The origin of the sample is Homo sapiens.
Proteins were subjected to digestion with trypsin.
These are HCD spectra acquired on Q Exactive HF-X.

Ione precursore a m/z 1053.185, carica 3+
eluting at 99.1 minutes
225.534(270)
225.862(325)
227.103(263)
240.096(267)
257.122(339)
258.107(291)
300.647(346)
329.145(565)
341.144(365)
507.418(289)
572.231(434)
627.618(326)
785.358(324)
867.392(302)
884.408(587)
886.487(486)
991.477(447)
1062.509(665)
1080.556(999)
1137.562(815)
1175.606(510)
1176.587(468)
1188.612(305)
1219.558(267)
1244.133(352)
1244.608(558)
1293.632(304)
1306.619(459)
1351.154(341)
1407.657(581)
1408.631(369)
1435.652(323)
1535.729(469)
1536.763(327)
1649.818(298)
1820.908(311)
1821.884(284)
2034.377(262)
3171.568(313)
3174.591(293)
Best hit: AEQQDVNVNPEITALQTMLAECQENLKK
Assignment confidence: probable
PTMs: none
Chemical formula: C132H221N37O48S2
Intensity explained: 54%
Backbone bonds with an ion: 12 of 27
Protein: Centrosomal protein of 44 kDa (CEP44, Q9C0F1)
Location: 223-250
Organism: Homo sapiens
Observed mass: 3156.533 Da
Order not shown by the fragments: A1-Q3, P10-I12, T13-L15, Q16-M18, E21-K28
Annotation:
- y8, 991.477
- y9, 1062.509
- y10, 1175.606
- y13, 1535.729
- y16, 1820.908
- y19++, 1080.556
- y20++, 1137.562
- y22++, 1244.133
- y24++, 1351.154
- b3, 329.145
- b5, 572.231
- b7, 785.358
- b8, 884.408
- b8-NH3, 867.392
- int(PE), 227.103
- int(EQ-H2O), 240.096
- int(QQ), 257.122
- int(EQ), 258.107
- int(NPE), 341.144